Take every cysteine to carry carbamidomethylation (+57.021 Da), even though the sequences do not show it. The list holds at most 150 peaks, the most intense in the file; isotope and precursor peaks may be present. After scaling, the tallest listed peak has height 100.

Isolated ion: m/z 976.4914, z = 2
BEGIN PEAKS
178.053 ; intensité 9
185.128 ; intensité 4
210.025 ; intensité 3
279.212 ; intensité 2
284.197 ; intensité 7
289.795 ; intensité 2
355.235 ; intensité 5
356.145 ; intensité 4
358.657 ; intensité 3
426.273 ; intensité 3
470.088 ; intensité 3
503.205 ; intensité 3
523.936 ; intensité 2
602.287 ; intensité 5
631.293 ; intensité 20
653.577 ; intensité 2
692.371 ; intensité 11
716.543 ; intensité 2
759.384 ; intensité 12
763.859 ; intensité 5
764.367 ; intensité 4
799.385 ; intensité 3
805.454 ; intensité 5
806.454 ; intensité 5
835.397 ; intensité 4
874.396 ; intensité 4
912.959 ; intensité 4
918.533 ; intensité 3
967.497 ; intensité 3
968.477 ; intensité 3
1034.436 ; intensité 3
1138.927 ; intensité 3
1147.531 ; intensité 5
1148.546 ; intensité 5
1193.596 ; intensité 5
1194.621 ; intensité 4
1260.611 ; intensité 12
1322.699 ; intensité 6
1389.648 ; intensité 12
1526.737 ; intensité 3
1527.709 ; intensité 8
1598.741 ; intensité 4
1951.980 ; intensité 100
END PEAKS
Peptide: ALVAAHELLCDKPEEEK (prob. 99%)
Modified residues: only the fixed ones | Formula: C84H138N22O29S | Bonds covered: 10 of 16 | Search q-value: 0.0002 | Protein: CCAAT/enhancer-binding protein zeta (Cebpz, P53569) | Protein's organism: Mus musculus | Neutral mass: 1950.968 Da | Residues the ladder does not order: A1-L2, C10-D11, P13-K17
Fragment ions: 185.128 -> b2, 284.197 -> b3, 355.235 -> b4, 356.145 -> PEE internal, 426.273 -> b5, 631.293 -> y5, 692.371 -> b7, 759.384 -> y6, 763.859 -> y12^2+, 764.367 -> y12^2+ isotope, 799.385 -> y13^2+, 805.454 -> b8, 806.454 -> b8 isotope, 918.533 -> b9, 967.497 -> prec-18^2+, 1034.436 -> y8, 1147.531 -> y9, 1193.596 -> b11, 1260.611 -> y10, 1389.648 -> y11, 1526.737 -> y12, 1951.980 -> prec

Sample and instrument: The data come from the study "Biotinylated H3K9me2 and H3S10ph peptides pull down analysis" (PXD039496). The sample was prepared from Mus musculus. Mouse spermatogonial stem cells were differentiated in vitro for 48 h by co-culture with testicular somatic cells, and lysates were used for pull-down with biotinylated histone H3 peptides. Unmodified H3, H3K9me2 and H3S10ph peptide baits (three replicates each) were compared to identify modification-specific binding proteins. The sample: strain: EGFP-SSC cell line; material: spermatogonial stem cell lysate; time: 48 h differentiation co-culture; extract: biotin-streptavidin peptide pull-down, on-bead digest. The proteins underwent trypsin digestion. The mass spectrometer used for acquisition was Orbitrap Fusion Lumos. These are deconvoluted peaks, so an ion of higher charge, the precursor included, can appear at its 1+ m/z.